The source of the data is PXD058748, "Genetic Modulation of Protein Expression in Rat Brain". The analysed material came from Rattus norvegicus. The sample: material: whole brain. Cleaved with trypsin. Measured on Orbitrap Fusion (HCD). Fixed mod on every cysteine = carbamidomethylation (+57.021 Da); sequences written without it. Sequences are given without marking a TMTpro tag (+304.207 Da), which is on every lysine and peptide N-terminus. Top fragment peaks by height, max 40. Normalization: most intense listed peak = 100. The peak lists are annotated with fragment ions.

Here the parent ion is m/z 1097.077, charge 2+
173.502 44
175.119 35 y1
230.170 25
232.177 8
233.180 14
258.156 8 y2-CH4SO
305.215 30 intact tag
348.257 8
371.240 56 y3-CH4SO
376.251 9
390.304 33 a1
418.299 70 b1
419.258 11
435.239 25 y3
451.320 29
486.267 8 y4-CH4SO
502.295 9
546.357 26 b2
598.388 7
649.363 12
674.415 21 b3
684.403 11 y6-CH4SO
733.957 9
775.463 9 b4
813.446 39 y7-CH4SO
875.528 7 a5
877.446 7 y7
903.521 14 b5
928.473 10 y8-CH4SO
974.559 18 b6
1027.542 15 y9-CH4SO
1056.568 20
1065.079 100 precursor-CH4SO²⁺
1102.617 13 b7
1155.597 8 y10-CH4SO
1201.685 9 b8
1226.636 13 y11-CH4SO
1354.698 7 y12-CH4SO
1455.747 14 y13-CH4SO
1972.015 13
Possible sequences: {"LQQTQAQVDEVVDIM[+15.9949]R": "near certain, 99%"}
Share of listed intensity explained: 73%
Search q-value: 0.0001
Source protein: Vesicle-associated membrane protein 2 (Vamp2, P63045)
Residues the ladder does not order: E10-D13, I14-M15